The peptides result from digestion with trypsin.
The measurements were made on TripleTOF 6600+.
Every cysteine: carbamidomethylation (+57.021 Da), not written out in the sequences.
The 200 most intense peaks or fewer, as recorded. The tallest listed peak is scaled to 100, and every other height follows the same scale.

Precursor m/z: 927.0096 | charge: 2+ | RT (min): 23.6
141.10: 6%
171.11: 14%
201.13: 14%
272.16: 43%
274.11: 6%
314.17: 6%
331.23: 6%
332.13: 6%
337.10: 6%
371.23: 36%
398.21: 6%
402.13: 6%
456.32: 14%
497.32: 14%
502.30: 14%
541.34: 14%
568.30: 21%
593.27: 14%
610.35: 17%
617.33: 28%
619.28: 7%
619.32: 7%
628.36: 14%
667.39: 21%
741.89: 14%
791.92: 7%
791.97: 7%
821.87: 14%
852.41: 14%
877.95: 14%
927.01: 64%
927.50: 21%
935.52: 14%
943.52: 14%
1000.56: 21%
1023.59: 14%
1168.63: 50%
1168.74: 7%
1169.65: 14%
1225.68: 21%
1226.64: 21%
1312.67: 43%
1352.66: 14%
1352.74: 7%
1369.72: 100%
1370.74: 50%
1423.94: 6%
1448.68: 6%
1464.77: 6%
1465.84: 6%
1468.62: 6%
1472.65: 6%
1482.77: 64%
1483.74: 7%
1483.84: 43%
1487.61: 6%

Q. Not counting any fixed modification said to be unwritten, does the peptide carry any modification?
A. Negative.

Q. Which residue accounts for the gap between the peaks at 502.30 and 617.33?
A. Taking the difference yields 115.03, in agreement with aspartate (D), residue mass 115.03.

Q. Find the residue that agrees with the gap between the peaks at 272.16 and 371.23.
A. A gap of 99.07 fits valine (V), residue mass 99.07.

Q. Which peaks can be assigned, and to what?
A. int. VA at 171.11, b3 at 272.16, b4 at 371.23, y4 at 502.30, b6 at 541.34, b7-18 at 610.35, y5 at 617.33, b7 at 628.36, b8-18 at 667.39, y16(2+) at 741.89, y9 at 943.52, b12 at 1023.59, y12 at 1168.63, y13 at 1225.68, y14 at 1312.67, y15-17 at 1352.66, y15 at 1369.72, y16-18 at 1464.77, y16 at 1482.77

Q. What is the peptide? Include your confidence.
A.
- TVAVIGSGPAGLAAADQLNK [99%]

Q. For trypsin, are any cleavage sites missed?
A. No missed sites.

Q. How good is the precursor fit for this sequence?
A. The calculated value is m/z 927.0100, and the resulting error is -0.4 ppm.

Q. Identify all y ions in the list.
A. y4, y5, y9, y12, y13, y14, y15 and y16.

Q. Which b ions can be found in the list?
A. b3, b4, b6, b7 and b12.